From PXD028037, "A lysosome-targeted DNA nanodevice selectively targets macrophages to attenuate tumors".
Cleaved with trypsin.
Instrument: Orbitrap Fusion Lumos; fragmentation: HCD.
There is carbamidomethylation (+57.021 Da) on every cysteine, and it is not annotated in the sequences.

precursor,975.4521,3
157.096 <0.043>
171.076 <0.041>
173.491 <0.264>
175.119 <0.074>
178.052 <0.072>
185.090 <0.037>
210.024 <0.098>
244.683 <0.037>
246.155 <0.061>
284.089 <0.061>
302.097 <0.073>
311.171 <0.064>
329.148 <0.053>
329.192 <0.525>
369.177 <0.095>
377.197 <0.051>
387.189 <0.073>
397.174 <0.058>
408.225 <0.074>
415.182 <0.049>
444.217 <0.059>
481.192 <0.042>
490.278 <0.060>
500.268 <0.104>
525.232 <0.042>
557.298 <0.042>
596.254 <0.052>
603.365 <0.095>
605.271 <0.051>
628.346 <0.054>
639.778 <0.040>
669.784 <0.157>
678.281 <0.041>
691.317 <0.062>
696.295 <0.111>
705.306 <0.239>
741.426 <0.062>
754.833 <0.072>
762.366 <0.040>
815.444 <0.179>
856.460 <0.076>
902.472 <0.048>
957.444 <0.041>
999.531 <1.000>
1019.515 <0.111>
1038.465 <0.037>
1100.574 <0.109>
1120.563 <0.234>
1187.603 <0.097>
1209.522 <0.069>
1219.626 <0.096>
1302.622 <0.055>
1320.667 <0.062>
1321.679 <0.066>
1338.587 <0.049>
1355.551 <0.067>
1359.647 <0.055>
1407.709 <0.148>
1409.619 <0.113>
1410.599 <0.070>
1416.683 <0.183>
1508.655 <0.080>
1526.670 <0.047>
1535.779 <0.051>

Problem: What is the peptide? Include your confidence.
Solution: DMPHPLAGSSSEEAVGGDSTPSPDLLMAR - 99%

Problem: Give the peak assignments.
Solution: 175.119 -> y(1), 246.155 -> y(2), 377.197 -> y(3), 490.278 -> y(4), 603.365 -> y(5), 815.444 -> y(7), 408.225 -> y(7)(2+), 902.472 -> y(8), 999.531 -> y(9), 500.268 -> y(9)(2+), 1100.574 -> y(10), 1187.603 -> y(11), 1302.622 -> y(12), 1359.647 -> y(13), 1416.683 -> y(14), 481.192 -> b(4), 691.317 -> b(6), 762.366 -> b(7), 1209.522 -> b(12), 605.271 -> b(12)(2+), 1338.587 -> b(13), 669.784 -> b(13)(2+), 1409.619 -> b(14), 705.306 -> b(14)(2+), 1508.655 -> b(15), 754.833 -> b(15)(2+), 957.444 -> y(19)-18(2+), 596.254 -> b(12)-18(2+), 696.295 -> b(14)-18(2+), 157.096 -> internal VG, 185.090 -> internal PS, 397.174 -> internal PSPD
Likely co-fragmented peptide: EGDIQSTVTYDLALDPGR (2+, m/z 975.48): 302.097 -> b(3), 329.192 -> y(3), 415.182 -> b(4), 444.217 -> y(4), 741.426 -> y(7), 1019.515 -> y(9), 1120.563 -> y(10), 1219.626 -> y(11), 1407.709 -> y(13)